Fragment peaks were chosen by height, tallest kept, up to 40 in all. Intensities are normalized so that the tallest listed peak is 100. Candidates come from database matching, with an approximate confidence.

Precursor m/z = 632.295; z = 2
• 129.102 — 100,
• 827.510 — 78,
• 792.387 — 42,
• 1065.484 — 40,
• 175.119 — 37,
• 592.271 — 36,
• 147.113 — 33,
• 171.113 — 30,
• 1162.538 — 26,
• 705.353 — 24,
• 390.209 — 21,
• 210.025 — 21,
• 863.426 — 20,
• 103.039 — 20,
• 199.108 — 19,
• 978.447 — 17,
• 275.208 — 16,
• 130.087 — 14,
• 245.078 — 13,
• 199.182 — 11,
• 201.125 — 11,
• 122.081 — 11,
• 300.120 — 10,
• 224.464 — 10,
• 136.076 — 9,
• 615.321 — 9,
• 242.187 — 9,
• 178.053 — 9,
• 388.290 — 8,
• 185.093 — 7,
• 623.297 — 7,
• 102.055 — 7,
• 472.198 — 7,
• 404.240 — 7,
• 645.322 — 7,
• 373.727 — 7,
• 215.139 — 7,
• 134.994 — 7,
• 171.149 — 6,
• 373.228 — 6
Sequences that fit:
#1 TPSDASISDQSR (99%)
Formula: C49H82N16O23 | Explained intensity: 46% | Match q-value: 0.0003
Marked peaks: 792.39 (y7), 1065.48 (y10), 175.12 (y1), 592.27 (y5), 171.11 (a2), 1162.54 (y11), 705.35 (y6), 390.21 (y3), 863.43 (y8), 199.11 (b2), 978.45 (y9), 201.13 (SI internal), 300.12 (PSD internal), 185.09 (PS internal), 623.30 (precursor-H2O^2), 472.20 (b5)

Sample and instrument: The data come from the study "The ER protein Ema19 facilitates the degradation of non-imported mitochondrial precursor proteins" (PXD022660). Species in the dataset: Chlamydomonas reinhardtii and Saccharomyces cerevisiae. Conditions of this sample: material: cell lysate; medium: full medium with 2% glucose; extract: GFP-Trap co-immunoprecipitation, on-bead tryptic digest. Protease used: trypsin. The mass spectrometer was Q Exactive HF. Fragment m/z values are singly charged equivalents where a charge could be assigned, and as recorded otherwise.